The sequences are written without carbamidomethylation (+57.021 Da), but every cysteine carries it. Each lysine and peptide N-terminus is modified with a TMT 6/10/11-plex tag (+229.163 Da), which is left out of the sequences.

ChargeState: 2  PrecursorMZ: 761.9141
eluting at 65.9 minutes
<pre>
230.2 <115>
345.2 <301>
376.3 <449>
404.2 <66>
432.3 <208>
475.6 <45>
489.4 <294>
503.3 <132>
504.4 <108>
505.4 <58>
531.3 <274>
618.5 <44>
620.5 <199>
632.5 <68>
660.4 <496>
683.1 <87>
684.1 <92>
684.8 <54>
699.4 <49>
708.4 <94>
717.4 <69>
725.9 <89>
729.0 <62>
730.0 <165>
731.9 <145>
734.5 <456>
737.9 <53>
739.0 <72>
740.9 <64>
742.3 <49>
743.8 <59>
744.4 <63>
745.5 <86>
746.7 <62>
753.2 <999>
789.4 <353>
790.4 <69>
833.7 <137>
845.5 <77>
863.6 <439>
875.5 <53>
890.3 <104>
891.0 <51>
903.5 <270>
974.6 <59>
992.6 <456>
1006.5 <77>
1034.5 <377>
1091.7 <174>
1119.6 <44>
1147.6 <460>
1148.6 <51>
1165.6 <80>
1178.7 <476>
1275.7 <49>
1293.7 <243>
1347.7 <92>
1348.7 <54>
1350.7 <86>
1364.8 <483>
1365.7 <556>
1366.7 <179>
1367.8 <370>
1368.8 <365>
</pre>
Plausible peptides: {"DSVEENMLK": 0.99}
Formula: C59[13C]8H113N13[15N]2O22S; Monoisotopic mass: 1521.8114 Da; Bond coverage: 8 of 8; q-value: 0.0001; From protein: Helicase-like transcription factor (HLTF, Q14527); Organism: Homo sapiens; Neutral mass: 1521.814 Da; Order taken from the database: none
Interpreted peaks:
<pre>
230.2 <115> none
345.2 <301> b1
376.3 <449> y1
404.2 <66> a2
432.3 <208> b2
475.6 <45> none
489.4 <294> y2
503.3 <132> a3
504.4 <108> none
505.4 <58> none
531.3 <274> b3
618.5 <44> none
620.5 <199> y3
632.5 <68> a4
660.4 <496> b4
683.1 <87> none
684.1 <92> none
684.8 <54> none
699.4 <49> none
708.4 <94> none
717.4 <69> y4-NH3
725.9 <89> none
729.0 <62> none
730.0 <165> none
731.9 <145> none
734.5 <456> y4
737.9 <53> none
739.0 <72> none
740.9 <64> none
742.3 <49> none
743.8 <59> none
744.4 <63> none
745.5 <86> none
746.7 <62> none
753.2 <999> parent-H2O++
789.4 <353> b5
790.4 <69> b5 isotope
833.7 <137> none
845.5 <77> y5-H2O
863.6 <439> y5
875.5 <53> a6
890.3 <104> none
891.0 <51> none
903.5 <270> b6
974.6 <59> y6-H2O
992.6 <456> y6
1006.5 <77> a7
1034.5 <377> b7
1091.7 <174> y7
1119.6 <44> a8
1147.6 <460> b8
1148.6 <51> b8 isotope
1165.6 <80> none
1178.7 <476> y8
1275.7 <49> none
1293.7 <243> none
1347.7 <92> none
1348.7 <54> none
1350.7 <86> none
1364.8 <483> none
1365.7 <556> none
1366.7 <179> none
1367.8 <370> none
1368.8 <365> none
</pre>

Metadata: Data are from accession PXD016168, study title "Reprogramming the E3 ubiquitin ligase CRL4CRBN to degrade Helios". The analysed material came from Homo sapiens. Conditions of this sample: run type: fraction series; strain: Jurkat; material: cells; health: T-cell acute lymphoblastic leukemia cell line; time: 4 hours; tmt channels: vehicle (DMSO) x3, ALV1 1 µM, ALV2 1 µM; fraction: 8. Proteins were proteolysed with trypsin. Mass spectrometer Orbitrap Fusion Lumos, fragmentation CID. Fragments were measured at unit resolution, so match them within 0.5 m/z.